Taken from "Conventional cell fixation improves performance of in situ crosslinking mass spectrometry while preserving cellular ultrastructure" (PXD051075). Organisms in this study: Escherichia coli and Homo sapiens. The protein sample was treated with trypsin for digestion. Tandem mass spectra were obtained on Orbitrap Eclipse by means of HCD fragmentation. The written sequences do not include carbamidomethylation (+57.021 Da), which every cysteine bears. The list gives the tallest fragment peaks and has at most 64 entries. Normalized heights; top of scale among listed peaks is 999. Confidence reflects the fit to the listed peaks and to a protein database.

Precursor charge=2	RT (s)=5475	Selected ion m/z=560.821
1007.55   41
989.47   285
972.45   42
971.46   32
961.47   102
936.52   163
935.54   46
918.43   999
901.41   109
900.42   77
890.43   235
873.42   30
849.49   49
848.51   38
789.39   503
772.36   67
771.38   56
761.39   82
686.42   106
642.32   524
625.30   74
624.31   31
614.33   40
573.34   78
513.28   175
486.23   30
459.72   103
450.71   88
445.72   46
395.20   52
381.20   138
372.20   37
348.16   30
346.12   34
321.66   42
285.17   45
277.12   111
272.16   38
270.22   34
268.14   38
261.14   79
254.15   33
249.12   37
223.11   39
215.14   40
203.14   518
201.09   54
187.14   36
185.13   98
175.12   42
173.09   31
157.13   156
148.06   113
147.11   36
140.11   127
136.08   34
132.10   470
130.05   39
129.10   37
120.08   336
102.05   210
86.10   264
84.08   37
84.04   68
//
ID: LASYLDK(prop)VR (0.40)
Measured neutral mass: 1119.627 Da
Assignments:
175.12,y1
573.34,y4
686.42,y5
849.49,y6
936.52,y7
1007.55,y8
185.13,b2
272.16,b3
254.15,b3-H2O
157.13,a2
86.10,imm. L/I
136.08,imm. Y